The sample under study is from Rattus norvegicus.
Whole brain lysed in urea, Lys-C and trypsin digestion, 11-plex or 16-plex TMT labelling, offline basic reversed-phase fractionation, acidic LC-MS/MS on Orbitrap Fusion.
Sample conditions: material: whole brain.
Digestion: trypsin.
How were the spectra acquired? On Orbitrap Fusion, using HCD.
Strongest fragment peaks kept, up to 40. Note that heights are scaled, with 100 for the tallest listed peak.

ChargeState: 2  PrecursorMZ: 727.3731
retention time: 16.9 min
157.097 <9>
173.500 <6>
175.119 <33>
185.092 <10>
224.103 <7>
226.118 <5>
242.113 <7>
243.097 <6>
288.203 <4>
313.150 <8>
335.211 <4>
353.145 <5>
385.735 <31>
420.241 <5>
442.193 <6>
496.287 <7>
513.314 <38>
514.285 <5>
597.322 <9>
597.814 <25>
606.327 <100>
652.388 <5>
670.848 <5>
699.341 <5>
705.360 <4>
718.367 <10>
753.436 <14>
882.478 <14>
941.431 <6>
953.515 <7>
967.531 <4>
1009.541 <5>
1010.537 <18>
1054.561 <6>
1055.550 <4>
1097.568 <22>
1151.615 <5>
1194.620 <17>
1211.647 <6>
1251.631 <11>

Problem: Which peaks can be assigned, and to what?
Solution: 175.12: y1 +R, 288.20: y2 +I, 513.31: y4 +PQ, 385.74: y6^2 +TR, 514.29: y9^2 +GAE, 1211.65: y11 +PS, 606.33: y11^2, 670.85: y12^2 +E, 243.10: b2 +(ac)-AE, 941.43: b9, 496.29: y4-NH3, 652.39: y5-NH3, 753.44: y6-NH3, 882.48: y7-NH3, 953.52: y8-NH3, 1010.54: y9-NH3, 1097.57: y10-NH3, 1194.62: y11-NH3, 597.32: y11-H2O^2, 597.81: y11-NH3^2, 718.37: precursor-H2O^2, 157.10: int. PS-CO, 185.09: int. PS, 224.10: int. PSG-H2O, 226.12: int. PQ, 242.11: int. PSG, 313.15: int. PSGA, 442.19: int. PSGAE

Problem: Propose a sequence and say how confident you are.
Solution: {"(ac)-AEPSGAETRPQIR": 0.99}

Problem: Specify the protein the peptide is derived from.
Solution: Ubiquilin-4 (Ubqln4, D4A3P1), residues 2 to 14.

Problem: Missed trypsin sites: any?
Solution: Zero.

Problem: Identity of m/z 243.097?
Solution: The ion b2 accounts for m/z 243.097: the first 2 residues (AE), charge 1+.